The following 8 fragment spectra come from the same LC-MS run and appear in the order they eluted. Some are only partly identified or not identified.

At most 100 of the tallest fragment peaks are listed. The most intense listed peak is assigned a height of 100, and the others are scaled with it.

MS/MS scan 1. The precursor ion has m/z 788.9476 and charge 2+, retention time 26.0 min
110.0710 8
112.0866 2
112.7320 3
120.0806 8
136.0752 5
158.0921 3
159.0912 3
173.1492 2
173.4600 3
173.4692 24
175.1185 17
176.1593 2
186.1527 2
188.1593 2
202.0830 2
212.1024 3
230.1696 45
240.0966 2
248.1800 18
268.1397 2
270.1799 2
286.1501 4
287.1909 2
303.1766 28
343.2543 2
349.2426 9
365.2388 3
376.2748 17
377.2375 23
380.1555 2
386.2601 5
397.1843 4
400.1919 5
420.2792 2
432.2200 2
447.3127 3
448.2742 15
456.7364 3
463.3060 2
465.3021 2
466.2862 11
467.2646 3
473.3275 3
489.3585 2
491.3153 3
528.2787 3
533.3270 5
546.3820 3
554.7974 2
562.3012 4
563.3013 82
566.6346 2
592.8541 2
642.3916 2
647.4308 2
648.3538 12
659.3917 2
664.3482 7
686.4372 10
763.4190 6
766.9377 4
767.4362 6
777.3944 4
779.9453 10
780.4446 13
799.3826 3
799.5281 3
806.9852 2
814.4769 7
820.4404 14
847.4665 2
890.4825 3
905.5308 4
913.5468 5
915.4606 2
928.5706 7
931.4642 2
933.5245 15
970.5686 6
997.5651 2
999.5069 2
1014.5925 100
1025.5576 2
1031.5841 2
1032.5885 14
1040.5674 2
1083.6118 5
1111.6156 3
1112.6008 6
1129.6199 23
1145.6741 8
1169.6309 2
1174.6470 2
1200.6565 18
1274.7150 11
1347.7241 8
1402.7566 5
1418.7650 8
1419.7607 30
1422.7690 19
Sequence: [+229.1629]-FAN[+0.9840]TVGIVIEQR
Confidence: 0.99
Matched intensity: 61%
Fragment annotation:
  112.0866 R-NH3 immonium
  120.0806 F immonium
  158.0921 y1-NH3+
  175.1185 y1+
  230.1696 cleaved tag
  270.1799 VGI internal
  286.1501 y2-NH3+
  303.1766 y2+
  349.2426 a1+
  377.2375 b1+
  420.2792 a2+
  432.2200 y3+
  448.2742 b2+
  528.2787 y4-NH3+
  563.3013 b3+
  664.3482 b4+
  763.4190 b5+
  779.9453 parent-H2O++
  780.4446 parent-H2O++ iso1
  814.4769 y7+
  820.4404 b6+
  905.5308 a7+
  913.5468 y8+
  933.5245 b7+
  997.5651 y9-NH3+
  1014.5925 y9+
  1032.5885 b8+
  1111.6156 y10-H2O+
  1112.6008 y10-NH3+
  1129.6199 y10+
  1145.6741 b9+
  1200.6565 y11+
  1274.7150 b10+

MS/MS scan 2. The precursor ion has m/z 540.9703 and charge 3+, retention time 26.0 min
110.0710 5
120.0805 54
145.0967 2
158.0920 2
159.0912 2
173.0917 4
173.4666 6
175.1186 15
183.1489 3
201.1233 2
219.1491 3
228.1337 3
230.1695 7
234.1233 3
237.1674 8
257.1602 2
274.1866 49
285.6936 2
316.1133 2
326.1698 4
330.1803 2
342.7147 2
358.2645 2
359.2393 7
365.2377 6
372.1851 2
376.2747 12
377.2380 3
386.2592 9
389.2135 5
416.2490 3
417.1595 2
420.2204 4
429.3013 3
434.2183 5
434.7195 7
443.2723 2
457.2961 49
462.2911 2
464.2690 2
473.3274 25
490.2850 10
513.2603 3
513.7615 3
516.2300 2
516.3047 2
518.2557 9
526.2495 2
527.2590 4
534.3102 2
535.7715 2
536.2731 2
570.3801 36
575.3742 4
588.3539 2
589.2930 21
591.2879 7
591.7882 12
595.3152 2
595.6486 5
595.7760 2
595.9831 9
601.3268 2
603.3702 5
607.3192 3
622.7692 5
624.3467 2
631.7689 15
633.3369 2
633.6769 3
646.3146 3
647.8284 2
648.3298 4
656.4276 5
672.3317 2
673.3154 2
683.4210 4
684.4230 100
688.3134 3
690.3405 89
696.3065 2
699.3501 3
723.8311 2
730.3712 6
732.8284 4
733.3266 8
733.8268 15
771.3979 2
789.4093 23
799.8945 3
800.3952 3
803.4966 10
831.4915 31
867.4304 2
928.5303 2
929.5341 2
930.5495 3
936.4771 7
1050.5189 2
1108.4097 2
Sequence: [+229.1629]-GVAINFVTAEDVR selected as M+1
Confidence: 0.99
Matched intensity: 65%
Fragment annotation:
  120.0805 F immonium
  145.0967 TA-CO internal
  158.0920 y1-NH3+
  173.0917 TA internal
  175.1186 y1+
  201.1233 VT internal
  228.1337 IN internal
  230.1695 cleaved tag
  257.1602 y2-NH3+
  274.1866 y2+
  316.1133 AED internal
  358.2645 a2+
  372.1851 y3-NH3+
  386.2592 b2+
  389.2135 y3+
  417.1595 TAED internal
  429.3013 a3+
  457.2961 b3+
  518.2557 y4+
  570.3801 b4+
  589.2930 y5+
  656.4276 a5+
  672.3317 y6-H2O+
  673.3154 y6-NH3+
  684.4230 b5+
  690.3405 y6+
  771.3979 y7-H2O+
  789.4093 y7+
  803.4966 a6+
  831.4915 b6+
  936.4771 y8+
  1050.5189 y9+

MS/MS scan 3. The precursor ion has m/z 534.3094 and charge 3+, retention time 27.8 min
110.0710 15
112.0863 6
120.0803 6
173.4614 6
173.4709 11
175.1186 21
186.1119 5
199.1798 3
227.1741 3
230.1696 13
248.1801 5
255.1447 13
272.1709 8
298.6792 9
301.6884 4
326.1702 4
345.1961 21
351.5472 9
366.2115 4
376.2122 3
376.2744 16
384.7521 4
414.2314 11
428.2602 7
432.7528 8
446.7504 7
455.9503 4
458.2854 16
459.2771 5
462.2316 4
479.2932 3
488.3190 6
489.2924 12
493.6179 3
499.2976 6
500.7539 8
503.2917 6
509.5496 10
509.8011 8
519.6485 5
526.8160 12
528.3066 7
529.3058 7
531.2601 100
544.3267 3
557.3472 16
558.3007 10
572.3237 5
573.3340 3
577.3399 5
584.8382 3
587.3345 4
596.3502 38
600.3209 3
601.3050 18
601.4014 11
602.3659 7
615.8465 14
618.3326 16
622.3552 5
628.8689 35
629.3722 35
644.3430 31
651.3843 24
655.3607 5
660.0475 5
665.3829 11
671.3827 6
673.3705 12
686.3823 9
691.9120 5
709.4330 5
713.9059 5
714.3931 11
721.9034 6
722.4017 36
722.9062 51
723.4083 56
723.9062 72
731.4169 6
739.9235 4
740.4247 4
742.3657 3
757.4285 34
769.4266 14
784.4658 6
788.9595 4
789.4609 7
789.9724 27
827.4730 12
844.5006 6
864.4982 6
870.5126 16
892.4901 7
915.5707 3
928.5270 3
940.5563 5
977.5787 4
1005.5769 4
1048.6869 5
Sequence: not identified

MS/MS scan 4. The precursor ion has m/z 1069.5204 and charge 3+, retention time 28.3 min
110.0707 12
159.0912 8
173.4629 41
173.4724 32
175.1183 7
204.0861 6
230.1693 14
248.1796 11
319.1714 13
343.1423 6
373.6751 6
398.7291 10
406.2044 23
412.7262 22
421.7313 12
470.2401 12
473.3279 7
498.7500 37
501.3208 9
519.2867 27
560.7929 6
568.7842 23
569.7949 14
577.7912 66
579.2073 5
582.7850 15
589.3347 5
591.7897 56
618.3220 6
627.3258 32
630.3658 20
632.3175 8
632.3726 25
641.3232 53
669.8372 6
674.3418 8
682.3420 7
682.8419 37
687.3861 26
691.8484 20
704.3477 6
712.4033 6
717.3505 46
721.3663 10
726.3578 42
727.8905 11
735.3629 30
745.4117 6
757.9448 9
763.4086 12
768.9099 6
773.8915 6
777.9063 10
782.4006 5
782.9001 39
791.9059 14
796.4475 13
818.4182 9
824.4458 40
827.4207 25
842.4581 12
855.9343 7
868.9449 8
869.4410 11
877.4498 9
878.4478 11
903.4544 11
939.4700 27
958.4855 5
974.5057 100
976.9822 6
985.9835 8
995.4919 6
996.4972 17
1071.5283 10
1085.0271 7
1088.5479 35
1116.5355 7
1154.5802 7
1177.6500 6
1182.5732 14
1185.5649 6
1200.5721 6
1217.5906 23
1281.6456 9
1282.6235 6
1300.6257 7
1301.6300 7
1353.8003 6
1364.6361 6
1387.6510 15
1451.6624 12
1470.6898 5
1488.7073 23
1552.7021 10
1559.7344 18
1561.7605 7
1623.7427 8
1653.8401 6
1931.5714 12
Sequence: [+229.1629]-GTLEGHN[+0.9840]GWVTSLATSM[+15.9949]ENPNMLLSGSR selected as M+1
Confidence: 0.90
Matched intensity: 65%
Fragment annotation:
  110.0707 H immonium
  159.0912 W immonium
  175.1183 y1+
  230.1693 cleaved tag
  319.1714 y3+
  343.1423 PNM internal
  406.2044 y4+
  412.7262 b6++
  470.2401 b7++
  473.3279 a3+
  498.7500 b8++
  501.3208 b3+
  519.2867 y5+
  582.7850 b9-H2O++
  591.7897 b9++
  630.3658 b4+
  632.3175 b10-H2O++
  632.3726 y6+
  641.3232 b10++
  682.8419 b11-H2O++
  687.3861 b5+
  691.8484 b11++
  726.3578 b12-H2O++
  735.3629 b12++
  763.4086 y7+
  782.9001 b13-H2O++
  791.9059 b13++
  796.4475 a6+
  818.4182 b14-H2O++
  824.4458 b6+
  827.4207 b14++
  868.9449 b15-H2O++
  869.4410 b15-NH3++
  877.4498 y8+
  878.4478 y8+ iso1
  939.4700 b7+
  974.5057 y9+
  985.9835 b17-H2O++
  996.4972 b8+
  1071.5283 y10-NH3+
  1088.5479 y10+
  1154.5802 a9+
  1182.5732 b9+
  1200.5721 y11-NH3+
  1217.5906 y11+
  1281.6456 b10+
  1300.6257 y12-CH4SO+
  1301.6300 y12-CH4SO+ iso1
  1364.6361 y12+
  1451.6624 y13+
  1488.7073 y14-CH4SO+
  1552.7021 y14+
  1623.7427 y15+
  1653.8401 b14+

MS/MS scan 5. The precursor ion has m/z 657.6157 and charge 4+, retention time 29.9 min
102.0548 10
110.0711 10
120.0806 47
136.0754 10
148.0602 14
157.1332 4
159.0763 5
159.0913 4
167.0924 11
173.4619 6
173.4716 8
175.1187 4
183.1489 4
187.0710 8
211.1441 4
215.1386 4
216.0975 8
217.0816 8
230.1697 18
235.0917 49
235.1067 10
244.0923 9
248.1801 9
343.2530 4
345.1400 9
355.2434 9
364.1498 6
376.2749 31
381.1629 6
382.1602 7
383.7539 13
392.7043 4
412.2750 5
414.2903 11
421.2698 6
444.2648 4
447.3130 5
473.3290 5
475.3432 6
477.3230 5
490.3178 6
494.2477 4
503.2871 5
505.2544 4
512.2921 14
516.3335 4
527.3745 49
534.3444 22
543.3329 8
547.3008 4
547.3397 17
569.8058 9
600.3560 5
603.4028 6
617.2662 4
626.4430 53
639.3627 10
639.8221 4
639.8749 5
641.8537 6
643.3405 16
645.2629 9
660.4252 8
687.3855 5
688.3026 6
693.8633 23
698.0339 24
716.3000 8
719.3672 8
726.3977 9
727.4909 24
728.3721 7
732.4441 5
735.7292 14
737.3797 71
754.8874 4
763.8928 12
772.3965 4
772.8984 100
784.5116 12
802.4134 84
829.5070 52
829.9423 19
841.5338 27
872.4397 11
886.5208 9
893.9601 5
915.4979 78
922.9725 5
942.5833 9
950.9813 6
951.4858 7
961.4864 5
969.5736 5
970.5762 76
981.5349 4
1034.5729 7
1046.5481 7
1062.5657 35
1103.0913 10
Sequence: [+229.1629]-LALVTGGEIASTFDH[+57.0215]PEQVK[+229.1629]
Confidence: 0.70
Fragment annotation:
  102.0548 E immonium
  110.0711 H immonium
  120.0806 F immonium
  159.0763 TG internal
  187.0710 GE internal
  216.0975 TGG internal
  230.1697 cleaved tag
  244.0923 GGE internal
  343.2530 b1+
  345.1400 TGGE internal
  364.1498 TFD internal
  376.2749 y1+
  414.2903 b2+
  475.3432 y2+
  503.2871 y6-H2O++
  512.2921 y6++
  527.3745 b3+
  569.8058 y7++
  603.4028 y3+
  626.4430 b4+
  643.3405 y8++
  693.8633 y9++
  727.4909 b5+
  728.3721 y10-H2O++
  732.4441 y4+
  737.3797 y10++
  763.8928 y11-H2O++
  772.8984 y11++
  784.5116 b6+
  841.5338 b7+
  893.9601 y13++
  942.5833 a8+
  950.9813 y15++
  951.4858 y15++ iso1
  970.5762 b8+

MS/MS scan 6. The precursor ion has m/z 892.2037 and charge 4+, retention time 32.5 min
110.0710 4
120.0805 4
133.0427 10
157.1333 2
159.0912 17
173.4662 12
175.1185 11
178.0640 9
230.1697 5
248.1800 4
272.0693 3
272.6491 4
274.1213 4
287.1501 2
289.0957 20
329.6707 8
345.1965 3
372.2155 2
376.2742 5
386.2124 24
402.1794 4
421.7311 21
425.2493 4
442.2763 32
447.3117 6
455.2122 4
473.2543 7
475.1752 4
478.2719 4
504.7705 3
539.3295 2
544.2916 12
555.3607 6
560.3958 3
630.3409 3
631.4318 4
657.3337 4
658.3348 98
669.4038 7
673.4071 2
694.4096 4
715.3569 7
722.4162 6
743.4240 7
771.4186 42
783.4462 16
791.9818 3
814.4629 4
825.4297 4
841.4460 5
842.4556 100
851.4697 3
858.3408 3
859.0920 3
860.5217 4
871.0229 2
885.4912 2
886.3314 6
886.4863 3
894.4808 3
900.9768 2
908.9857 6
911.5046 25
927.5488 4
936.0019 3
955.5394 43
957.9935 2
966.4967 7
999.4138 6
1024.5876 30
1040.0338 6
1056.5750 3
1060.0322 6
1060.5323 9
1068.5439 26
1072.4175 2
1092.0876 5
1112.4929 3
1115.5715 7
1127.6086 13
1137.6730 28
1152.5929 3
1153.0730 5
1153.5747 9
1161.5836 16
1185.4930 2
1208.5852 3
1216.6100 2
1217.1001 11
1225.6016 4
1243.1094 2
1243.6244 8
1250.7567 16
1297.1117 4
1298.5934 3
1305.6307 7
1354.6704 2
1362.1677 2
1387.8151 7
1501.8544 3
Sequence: [+229.1629]-DAGANLAIC[+57.0215]QWGFDDEANHLLLQNNLPAVR selected as M+1
Confidence: 0.99
Matched intensity: 76%
Fragment annotation:
  110.0710 H immonium
  120.0805 F immonium
  133.0427 C(cam) immonium
  159.0912 W immonium
  175.1185 y1+
  230.1697 cleaved tag
  274.1213 IC[+57.0215] internal
  289.0957 C[+57.0215]Q internal
  345.1965 b1+
  402.1794 IC[+57.0215]Q internal
  425.2493 y4-NH3+
  442.2763 y4+
  473.2543 b3+
  475.1752 C[+57.0215]QW internal
  544.2916 b4+
  555.3607 y5+
  630.3409 a5+
  658.3348 b5+
  669.4038 y6+
  694.4096 y12++
  743.4240 a6+
  771.4186 b6+
  783.4462 y7+
  814.4629 a7+
  825.4297 b7-NH3+
  842.4556 b7+
  851.4697 y15++
  894.4808 y8-NH3+
  908.9857 y16++
  911.5046 y8+
  927.5488 a8+
  955.5394 b8+
  957.9935 y17-NH3++
  966.4967 y17++
  1024.5876 y9+
  1040.0338 y18++
  1060.0322 y19-NH3++
  1060.5323 y19-NH3++ iso1
  1068.5439 y19++
  1115.5715 b9+
  1137.6730 y10+
  1153.0730 y20-NH3++
  1153.5747 y20-NH3++ iso1
  1161.5836 y20++
  1216.6100 y21-H2O++
  1217.1001 y21-NH3++
  1225.6016 y21++
  1243.6244 b10+
  1250.7567 y11+
  1297.1117 y22-NH3++
  1305.6307 y22++
  1362.1677 y23++
  1387.8151 y12+
  1501.8544 y13+

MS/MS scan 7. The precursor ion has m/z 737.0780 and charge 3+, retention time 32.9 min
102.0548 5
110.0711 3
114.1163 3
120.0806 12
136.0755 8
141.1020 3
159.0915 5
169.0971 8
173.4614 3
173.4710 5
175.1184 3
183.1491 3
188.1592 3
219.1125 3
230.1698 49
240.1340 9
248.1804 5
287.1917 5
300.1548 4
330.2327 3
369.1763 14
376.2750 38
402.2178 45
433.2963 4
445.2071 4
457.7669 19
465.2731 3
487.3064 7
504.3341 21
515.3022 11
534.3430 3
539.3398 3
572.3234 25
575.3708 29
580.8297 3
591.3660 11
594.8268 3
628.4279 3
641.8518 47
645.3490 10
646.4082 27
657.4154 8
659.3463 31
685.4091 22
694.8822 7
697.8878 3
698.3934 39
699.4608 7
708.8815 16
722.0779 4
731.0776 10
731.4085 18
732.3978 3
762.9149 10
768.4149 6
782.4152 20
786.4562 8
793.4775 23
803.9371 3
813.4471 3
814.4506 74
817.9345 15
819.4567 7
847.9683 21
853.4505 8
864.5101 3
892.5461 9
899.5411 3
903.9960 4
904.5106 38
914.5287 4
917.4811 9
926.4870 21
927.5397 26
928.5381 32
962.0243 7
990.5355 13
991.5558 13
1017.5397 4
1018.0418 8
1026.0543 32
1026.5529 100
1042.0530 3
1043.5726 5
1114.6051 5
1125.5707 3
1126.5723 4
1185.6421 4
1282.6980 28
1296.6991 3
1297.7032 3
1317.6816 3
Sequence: [+229.1629]-GDLGIEIPAAEVFAAQK[+229.1629], carrying a sodium ion in place of a proton (+21.982 Da) at an undetermined site
Confidence: 0.90
Fragment annotation:
  102.0548 E immonium
  120.0806 F immonium
  141.1020 PA-CO internal
  169.0971 PA internal
  219.1125 FA internal
  230.1698 cleaved tag
  240.1340 PAA internal
  287.1917 b1+
  300.1548 GIE internal
  376.2750 y1+
  402.2178 b2+
  487.3064 a3+
  504.3341 y2+
  515.3022 b3+
  572.3234 b4+
  575.3708 y3+
  641.8518 y10++
  646.4082 y4+
  657.4154 a5+
  685.4091 b5+
  698.3934 y11++
  731.0776 parent-H2O+++
  731.4085 parent-NH3+++
  762.9149 y12++
  786.4562 a6+
  793.4775 y5+
  814.4506 b6+
  819.4567 y13++
  847.9683 y14++
  892.5461 y6+
  899.5411 a7+
  904.5106 y15++
  927.5397 b7+
  962.0243 y16++
  1043.5726 y7+
  1114.6051 y8+
  1185.6421 y9+
  1282.6980 y10+
  1317.6816 b11+

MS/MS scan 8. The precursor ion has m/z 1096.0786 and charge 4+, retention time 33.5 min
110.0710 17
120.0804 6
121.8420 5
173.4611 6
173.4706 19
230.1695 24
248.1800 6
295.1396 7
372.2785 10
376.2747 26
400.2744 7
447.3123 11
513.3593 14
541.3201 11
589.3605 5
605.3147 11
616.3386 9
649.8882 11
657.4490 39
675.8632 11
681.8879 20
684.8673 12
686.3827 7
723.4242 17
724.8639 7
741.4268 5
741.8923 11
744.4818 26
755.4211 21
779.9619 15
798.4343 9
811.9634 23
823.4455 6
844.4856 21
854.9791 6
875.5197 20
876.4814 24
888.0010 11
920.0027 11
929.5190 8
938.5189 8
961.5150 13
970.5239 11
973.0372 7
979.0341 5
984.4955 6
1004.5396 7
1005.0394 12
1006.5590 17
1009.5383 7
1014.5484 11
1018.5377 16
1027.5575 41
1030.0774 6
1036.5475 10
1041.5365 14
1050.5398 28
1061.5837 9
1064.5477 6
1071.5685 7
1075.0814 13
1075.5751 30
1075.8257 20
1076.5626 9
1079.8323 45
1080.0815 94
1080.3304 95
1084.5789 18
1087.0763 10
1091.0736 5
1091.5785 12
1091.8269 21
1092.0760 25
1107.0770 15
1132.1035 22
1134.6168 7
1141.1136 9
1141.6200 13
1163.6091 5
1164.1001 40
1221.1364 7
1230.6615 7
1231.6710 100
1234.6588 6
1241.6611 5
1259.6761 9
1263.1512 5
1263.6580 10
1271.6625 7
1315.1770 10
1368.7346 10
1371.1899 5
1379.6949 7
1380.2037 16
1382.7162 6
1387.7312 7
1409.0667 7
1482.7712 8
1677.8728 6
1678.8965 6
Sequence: [+229.1629]-M[+15.9949]IDK[+229.1629]LTGEFIESTC[+57.0215]INPTFILNHPQMMSPLAK[+229.1629] selected as M+1
Confidence: 0.99
Matched intensity: 72%
Fragment annotation:
  110.0710 H immonium
  120.0804 F immonium
  230.1695 cleaved tag
  376.2747 y1+
  447.3123 y2+
  541.3201 b3-CH4SO+
  605.3147 b3+
  616.3386 y9++
  657.4490 y4+
  675.8632 y10-H2O++
  681.8879 b8++
  684.8673 y10++
  686.3827 PTFILN internal
  741.8923 y11++
  744.4818 y5+
  755.4211 b9++
  798.4343 y12++
  811.9634 b10++
  854.9791 y13++
  875.5197 y6+
  876.4814 b11++
  920.0027 b12++
  961.5150 b13-H2O++
  970.5239 b13++
  979.0341 y15++
  1006.5590 y7+
  1027.5575 y16++
  1041.5365 b14-H2O++
  1050.5398 b14++
  1075.5751 y17-H2O++
  1079.8323 parent-CH4SO++++
  1080.0815 parent-CH4SO++++ iso1
  1080.3304 parent-CH4SO++++ iso2
  1084.5789 y17++
  1091.5785 parent-NH3++++
  1091.8269 parent-NH3++++ iso1
  1092.0760 parent-NH3++++ iso2
  1107.0770 b15++
  1134.6168 y8+
  1141.1136 y18++
  1141.6200 y18++ iso1
  1164.1001 b16++
  1221.1364 y19++
  1231.6710 y9+
  1263.1512 b18++
  1263.6580 b18++ iso1
  1271.6625 y20++
  1315.1770 y21++
  1368.7346 y10+
  1371.1899 y22-NH3++
  1379.6949 y22++
  1380.2037 y22++ iso1
  1482.7712 y11+

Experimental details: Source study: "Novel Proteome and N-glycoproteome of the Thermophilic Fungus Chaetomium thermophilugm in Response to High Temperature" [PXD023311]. Sample: Thermochaetoides thermophila. Recorded for this sample: strain: CGMCC 3.17990; material: mycelium; medium: CCM medium; time: 3 days growth; temperature: 30, 50 and 55 °C mixed in one TMT set; fraction: 3. For digestion, trypsin was used. The peptide ions were fragmented by HCD; the mass spectrometer was Q Exactive Plus.